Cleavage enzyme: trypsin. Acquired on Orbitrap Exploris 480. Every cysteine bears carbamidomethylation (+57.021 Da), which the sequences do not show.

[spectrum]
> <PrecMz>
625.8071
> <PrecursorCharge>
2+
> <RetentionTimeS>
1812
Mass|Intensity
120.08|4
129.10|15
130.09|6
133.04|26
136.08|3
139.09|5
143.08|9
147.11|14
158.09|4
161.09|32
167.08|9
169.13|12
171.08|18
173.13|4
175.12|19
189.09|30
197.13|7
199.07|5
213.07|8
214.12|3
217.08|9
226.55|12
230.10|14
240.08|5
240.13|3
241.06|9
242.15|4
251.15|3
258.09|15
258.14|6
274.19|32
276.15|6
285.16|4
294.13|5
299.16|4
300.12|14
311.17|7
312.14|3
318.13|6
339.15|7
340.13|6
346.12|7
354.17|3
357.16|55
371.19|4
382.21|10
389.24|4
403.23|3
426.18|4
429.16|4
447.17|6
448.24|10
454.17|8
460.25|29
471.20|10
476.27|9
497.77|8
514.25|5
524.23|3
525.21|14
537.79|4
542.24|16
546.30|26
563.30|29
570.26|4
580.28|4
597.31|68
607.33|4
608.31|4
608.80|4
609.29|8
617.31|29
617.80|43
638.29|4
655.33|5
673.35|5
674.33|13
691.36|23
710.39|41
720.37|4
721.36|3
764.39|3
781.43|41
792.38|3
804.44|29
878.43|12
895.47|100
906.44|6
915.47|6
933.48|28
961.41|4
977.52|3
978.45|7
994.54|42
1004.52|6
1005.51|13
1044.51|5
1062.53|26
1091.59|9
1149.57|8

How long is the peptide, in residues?
Residues: 11.

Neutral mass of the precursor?
(m/z − 1.00728) × 2 = 1249.600 Da.

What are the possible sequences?
TSEELQSSLEK
Reliability: 99%
Alternatives: none found

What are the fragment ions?
129.10: y_1-H2O
130.09: y_1-NH3
147.11: y_1
161.09: a_2
171.08: b_2-H2O
189.09: b_2
258.14: y_2-H2O
276.15: y_2
300.12: b_3-H2O
318.13: b_3
346.12: internal SEE
371.19: internal ELQ
389.24: y_3
429.16: b_4-H2O
447.17: b_4
476.27: y_4
563.30: y_5
673.35: y_6-H2O
674.33: y_6-NH3
691.36: y_6
804.44: y_7
915.47: y_8-H2O
933.48: y_8
1044.51: y_9-H2O
1062.53: y_9
1149.57: y_10

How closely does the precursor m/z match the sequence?
Theoretical m/z = 625.8092, thus error = -3.3 ppm.